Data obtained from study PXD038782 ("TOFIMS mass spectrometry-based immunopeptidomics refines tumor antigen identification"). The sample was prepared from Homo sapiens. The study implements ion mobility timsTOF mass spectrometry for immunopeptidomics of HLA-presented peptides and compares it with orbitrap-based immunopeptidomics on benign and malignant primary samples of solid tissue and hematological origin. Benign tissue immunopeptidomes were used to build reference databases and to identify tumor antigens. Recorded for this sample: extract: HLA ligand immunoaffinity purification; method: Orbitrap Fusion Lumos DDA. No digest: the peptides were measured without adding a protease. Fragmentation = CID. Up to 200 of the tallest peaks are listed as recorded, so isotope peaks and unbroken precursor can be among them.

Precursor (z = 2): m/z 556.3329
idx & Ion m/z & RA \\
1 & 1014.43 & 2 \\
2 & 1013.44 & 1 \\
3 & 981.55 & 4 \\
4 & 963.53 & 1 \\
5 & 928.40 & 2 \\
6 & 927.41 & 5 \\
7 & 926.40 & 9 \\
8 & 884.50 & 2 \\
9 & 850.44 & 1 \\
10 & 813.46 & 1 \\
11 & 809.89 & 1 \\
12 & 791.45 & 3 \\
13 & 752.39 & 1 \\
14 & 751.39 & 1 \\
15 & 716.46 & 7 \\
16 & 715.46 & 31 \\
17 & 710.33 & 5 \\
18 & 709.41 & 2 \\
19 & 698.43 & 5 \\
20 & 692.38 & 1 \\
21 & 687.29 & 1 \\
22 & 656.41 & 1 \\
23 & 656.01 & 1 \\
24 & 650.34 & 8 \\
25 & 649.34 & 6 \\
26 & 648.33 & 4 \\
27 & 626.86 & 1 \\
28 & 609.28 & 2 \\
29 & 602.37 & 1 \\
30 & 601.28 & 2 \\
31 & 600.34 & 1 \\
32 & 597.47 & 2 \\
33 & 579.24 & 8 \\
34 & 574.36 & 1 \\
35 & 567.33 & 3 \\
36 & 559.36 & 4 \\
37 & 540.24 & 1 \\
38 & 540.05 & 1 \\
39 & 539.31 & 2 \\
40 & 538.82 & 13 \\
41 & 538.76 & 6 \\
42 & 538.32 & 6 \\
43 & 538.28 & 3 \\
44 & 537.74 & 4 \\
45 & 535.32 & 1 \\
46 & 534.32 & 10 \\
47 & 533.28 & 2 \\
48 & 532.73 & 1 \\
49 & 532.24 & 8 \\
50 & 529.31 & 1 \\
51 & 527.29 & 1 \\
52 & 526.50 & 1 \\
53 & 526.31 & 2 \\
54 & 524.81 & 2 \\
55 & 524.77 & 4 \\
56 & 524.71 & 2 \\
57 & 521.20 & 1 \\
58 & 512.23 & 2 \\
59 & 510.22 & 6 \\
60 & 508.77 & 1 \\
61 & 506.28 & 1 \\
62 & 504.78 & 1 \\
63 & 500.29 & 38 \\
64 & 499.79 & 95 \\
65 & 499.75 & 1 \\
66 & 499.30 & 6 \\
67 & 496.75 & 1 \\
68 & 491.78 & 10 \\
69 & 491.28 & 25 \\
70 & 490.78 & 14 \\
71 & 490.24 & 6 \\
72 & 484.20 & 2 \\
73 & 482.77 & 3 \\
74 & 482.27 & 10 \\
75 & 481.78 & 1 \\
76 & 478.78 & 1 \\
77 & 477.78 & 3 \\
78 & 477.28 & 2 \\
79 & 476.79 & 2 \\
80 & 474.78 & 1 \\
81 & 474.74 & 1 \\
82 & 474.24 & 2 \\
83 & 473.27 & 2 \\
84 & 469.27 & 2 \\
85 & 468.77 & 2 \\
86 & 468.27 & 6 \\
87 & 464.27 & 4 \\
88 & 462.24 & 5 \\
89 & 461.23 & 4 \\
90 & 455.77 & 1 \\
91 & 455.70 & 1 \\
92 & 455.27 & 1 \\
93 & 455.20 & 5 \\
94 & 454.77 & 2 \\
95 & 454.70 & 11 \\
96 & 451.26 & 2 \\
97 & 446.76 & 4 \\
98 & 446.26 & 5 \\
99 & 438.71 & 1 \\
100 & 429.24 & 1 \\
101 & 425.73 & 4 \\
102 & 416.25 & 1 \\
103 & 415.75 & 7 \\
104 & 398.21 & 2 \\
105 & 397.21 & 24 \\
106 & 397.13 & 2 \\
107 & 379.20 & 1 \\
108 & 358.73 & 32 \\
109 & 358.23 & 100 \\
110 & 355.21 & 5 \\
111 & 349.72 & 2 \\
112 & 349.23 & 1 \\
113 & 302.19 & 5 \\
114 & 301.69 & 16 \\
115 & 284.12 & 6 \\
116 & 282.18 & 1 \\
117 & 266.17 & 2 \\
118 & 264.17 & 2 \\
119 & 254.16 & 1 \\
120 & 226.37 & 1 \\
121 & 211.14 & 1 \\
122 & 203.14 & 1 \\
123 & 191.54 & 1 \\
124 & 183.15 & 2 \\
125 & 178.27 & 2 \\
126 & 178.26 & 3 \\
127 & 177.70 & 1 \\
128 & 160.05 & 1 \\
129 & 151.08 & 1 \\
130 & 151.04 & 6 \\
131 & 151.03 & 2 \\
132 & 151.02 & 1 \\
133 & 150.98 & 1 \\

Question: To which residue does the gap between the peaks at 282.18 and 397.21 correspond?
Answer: The difference is 115.03, which corresponds to aspartate (D), residue mass 115.03.

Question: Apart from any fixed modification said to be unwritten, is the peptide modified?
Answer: The answer is no.

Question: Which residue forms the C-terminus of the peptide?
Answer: L/I, that is, leucine or isoleucine.

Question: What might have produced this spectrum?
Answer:
- LPADRRVTAL [99%]

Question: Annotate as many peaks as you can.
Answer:
* 203.14 = y2
* 559.36 = y5
* 715.46 = y6
* 358.23 = y6²⁺
* 415.75 = y7²⁺
* 451.26 = y8²⁺
* 499.79 = y9²⁺
* 211.14 = b2
* 282.18 = b3
* 397.21 = b4
* 709.41 = b6
* 355.21 = b6²⁺
* 455.27 = b8²⁺
* 490.78 = b9²⁺
* 698.43 = y6-NH3
* 349.23 = y6-H2O²⁺
* 349.72 = y6-NH3²⁺
* 813.46 = y7-NH3
* 884.50 = y8-NH3
* 981.55 = y9-NH3
* 491.28 = y9-NH3²⁺
* 264.17 = b3-H2O
* 379.20 = b4-H2O
* 692.38 = b6-NH3
* 791.45 = b7-NH3
* 446.26 = b8-H2O²⁺
* 446.76 = b8-NH3²⁺
* 963.53 = b9-NH3
* 481.78 = b9-H2O²⁺
* 482.27 = b9-NH3²⁺
* 183.15 = a2
* 284.12 = internal PAD
* 358.73 = y6²⁺ 13C
* 398.21 = b4 13C
* 416.25 = y7²⁺ 13C
* 455.77 = b8²⁺ 13C
* 482.77 = b9-NH3²⁺ 13C
* 491.78 = y9-NH3²⁺ 13C
* 500.29 = y9²⁺ 13C
* 716.46 = y6 13C

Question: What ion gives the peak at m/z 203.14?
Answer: m/z 203.14, ion y2, the last 2 residues (AL), charge 1+.

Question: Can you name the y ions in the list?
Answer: y2, y5, y6, y7, y8 and y9.